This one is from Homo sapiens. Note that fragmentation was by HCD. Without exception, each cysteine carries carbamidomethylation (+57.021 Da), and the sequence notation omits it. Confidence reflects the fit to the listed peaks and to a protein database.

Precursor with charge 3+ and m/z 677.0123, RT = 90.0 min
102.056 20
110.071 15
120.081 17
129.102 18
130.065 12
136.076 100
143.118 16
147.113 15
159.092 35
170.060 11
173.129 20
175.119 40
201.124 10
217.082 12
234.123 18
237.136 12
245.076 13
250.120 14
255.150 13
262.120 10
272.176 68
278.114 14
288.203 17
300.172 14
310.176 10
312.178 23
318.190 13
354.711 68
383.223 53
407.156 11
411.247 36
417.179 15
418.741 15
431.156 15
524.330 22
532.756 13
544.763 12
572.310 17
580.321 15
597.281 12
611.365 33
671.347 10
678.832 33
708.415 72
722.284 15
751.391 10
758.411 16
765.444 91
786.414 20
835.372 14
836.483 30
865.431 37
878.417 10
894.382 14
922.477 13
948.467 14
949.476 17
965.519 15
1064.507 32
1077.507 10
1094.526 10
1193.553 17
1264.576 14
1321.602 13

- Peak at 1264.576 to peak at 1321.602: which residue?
  The peaks are 57.026 apart, matching glycine (G) with residue mass 57.021.

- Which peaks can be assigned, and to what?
  102.056 (imm E), 110.071 (imm H), 136.076 (imm Y), 159.092 (imm W), 173.129 (SI-CO internal), 175.119 (y1), 201.124 (SI internal), 217.082 (DE-CO internal), 237.136 (VH internal), 245.076 (DE internal), 272.176 (a2), 300.172 (b2), 312.178 (y2), 354.711 (y6²⁺), 383.223 (y7²⁺), 411.247 (y3), 418.741 (y8²⁺), 524.330 (y4), 532.756 (b8²⁺), 597.281 (b9²⁺), 611.365 (y5), 708.415 (y6), 765.444 (y7), 786.414 (b6), 836.483 (y8), 865.431 (y15²⁺), 949.476 (b7), 965.519 (y9), 1064.507 (b8), 1193.553 (b9), 1264.576 (b10), 1321.602 (b11)

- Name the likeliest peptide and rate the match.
    WITKQEYDEAGPSIVHR: 99%